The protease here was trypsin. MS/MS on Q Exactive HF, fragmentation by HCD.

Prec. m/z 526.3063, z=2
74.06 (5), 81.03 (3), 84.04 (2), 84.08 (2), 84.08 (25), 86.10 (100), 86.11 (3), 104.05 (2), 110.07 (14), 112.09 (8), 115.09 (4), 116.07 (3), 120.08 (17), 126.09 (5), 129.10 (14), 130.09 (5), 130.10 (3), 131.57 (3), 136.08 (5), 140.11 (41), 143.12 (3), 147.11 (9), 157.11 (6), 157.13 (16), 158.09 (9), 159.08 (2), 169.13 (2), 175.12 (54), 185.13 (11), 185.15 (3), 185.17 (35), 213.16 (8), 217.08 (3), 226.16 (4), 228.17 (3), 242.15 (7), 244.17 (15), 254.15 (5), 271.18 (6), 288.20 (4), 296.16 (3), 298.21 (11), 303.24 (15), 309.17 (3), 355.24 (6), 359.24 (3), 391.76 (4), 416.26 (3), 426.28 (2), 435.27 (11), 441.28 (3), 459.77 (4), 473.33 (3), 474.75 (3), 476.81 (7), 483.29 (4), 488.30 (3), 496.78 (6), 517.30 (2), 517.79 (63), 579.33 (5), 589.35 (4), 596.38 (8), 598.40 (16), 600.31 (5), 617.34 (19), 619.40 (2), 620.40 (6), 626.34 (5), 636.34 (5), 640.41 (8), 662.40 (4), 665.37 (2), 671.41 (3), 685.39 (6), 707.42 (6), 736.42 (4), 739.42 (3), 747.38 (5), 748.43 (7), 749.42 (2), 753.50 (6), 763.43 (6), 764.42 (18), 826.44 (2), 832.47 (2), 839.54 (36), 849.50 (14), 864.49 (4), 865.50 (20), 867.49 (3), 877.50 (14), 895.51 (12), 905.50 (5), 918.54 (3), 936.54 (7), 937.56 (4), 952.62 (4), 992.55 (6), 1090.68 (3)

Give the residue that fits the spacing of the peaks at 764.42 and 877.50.
The step is 113.08; leucine or isoleucine (L/I) has residue mass 113.08 and matches it.

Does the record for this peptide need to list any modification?
Yes, the peptide is modified: propionylation on K3.

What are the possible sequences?
RFK(+56.03)EFLR
Certainty: 90%

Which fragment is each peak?
86.10 is imm L/I, 517.79 is precursor-NH3++, 175.12 is y1, 617.34 is b4, 764.42 is b5, 120.08 is imm F, 849.50 is a6, 877.50 is b6, 895.51 is y6, 435.27 is y3, 158.09 is y1-NH3, 112.09 is imm R-NH3, 748.43 is y5, 271.18 is y2-NH3, 157.11 is y1-H2O, 600.31 is b4-NH3, 747.38 is b5-NH3, 589.35 is a4, 736.42 is a5, 288.20 is y2, 309.17 is b4++, 488.30 is b3, 84.04 is imm E-H2O, 517.30 is precursor-H2O++

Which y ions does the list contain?
y1, y2, y3, y5 and y6.